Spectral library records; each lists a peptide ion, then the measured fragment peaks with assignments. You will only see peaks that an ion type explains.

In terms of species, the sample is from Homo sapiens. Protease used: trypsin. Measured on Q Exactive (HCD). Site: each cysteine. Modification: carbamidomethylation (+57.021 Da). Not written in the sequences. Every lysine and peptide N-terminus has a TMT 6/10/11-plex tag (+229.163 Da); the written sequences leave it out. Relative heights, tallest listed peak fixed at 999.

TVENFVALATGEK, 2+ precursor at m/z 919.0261
• mass=120.081; rel_int=468; ann=imm F
• mass=230.170; rel_int=999; ann=cleaved tag
• mass=303.223; rel_int=61; ann=a1
• mass=331.218; rel_int=187; ann=b1
• mass=376.276; rel_int=405; ann=y1
• mass=430.288; rel_int=105; ann=b2
• mass=559.330; rel_int=134; ann=b3
• mass=562.341; rel_int=115; ann=y3
• mass=663.388; rel_int=149; ann=y4
• mass=673.370; rel_int=179; ann=b4
• mass=734.427; rel_int=199; ann=y5
• mass=792.448; rel_int=121; ann=a5
• mass=820.441; rel_int=216; ann=b5
• mass=847.515; rel_int=103; ann=y6
• mass=910.521; rel_int=65; ann=prec-NH3^2
• mass=990.546; rel_int=174; ann=b7
• mass=1017.618; rel_int=78; ann=y8
• mass=1103.635; rel_int=111; ann=b8
• mass=1174.672; rel_int=60; ann=b9
Match confidence: almost certain